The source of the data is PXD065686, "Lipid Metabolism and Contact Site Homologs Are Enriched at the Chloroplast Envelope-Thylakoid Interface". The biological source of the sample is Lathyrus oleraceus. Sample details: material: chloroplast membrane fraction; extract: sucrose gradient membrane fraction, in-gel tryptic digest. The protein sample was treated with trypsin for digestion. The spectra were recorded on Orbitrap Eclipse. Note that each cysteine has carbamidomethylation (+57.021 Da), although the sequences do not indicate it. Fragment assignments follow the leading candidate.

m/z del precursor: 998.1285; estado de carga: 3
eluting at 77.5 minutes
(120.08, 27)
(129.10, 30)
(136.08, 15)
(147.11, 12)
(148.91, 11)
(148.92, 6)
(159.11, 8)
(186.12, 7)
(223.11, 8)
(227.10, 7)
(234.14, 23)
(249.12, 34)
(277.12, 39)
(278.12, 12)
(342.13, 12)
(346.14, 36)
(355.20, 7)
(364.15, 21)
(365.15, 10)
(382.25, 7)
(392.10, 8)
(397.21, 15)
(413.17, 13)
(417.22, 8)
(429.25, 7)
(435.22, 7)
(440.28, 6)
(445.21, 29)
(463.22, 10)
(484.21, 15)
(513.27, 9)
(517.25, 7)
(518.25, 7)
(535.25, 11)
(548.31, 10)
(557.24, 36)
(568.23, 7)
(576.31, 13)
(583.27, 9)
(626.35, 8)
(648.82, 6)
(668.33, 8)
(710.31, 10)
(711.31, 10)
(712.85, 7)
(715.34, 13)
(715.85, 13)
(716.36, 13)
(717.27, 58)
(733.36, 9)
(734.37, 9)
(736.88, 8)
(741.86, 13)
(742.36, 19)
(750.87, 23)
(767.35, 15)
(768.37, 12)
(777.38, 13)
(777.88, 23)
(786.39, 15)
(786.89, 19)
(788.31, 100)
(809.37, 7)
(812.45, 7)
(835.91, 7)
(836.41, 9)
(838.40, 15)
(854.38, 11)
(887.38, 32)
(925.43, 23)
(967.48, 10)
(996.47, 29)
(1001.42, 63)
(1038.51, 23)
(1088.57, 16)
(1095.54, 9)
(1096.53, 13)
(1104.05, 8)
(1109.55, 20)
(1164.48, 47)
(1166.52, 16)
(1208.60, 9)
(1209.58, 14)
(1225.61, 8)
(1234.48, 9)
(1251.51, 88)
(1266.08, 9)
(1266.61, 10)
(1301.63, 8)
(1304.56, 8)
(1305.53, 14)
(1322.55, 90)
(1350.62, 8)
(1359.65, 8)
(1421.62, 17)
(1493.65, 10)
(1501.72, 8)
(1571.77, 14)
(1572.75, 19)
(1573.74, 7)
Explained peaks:
mz,ion
147.11,y1 +K
234.14,y2 +S
397.21,y3 +Y
557.24,y4 +C
717.27,y5 +C
788.31,y6 +A
887.38,y7 +V
1001.42,y8 +N
1164.48,y9 +Y
1251.51,y10 +S
1322.55,y11 +A
1421.62,y12 +V
711.31,y12++
277.12,b2 +FE
364.15,b3 +S
463.22,b4 +V
576.31,b5 +L
734.37,b7 +GT
1088.57,b10 +KPE
715.34,b13++ +PDE
750.87,b14++ +A
1571.77,b15 +A
786.39,b15++
835.91,b16++ +V
129.10,y1-H2O
1234.48,y10-NH3
1304.56,y11-H2O
1305.53,y11-NH3
346.14,b3-H2O
445.21,b4-H2O
716.36,b7-H2O
741.86,b14-H2O++
777.38,b15-H2O++
249.12,a2
435.22,a4
548.31,a5
227.10,int PE
342.13,int EPD
355.20,int KPE
392.10,int ACC
413.17,int PDEA
484.21,int PDEAA
568.23,int PEPDE
583.27,int PDEAAV
120.08,imm F
136.08,imm Y
715.85,b13++ M+1
742.36,b14-H2O++ M+1
777.88,b15-H2O++ M+1
786.89,b15++ M+1
836.41,b16++ M+1
Shortlist:
#1 FESVLGTKPEPDEAAVASYNVACCYSK 99%
PTMs: only the fixed ones
Elemental formula: C130H198N32O45S2
Calculated mass: 2991.3630 Da
Mass error: +0.2 ppm
Intensity explained: 70%
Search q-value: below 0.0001
Residues whose order the peaks leave open: F1-E2, G6-T7, K8-E10, P11-E13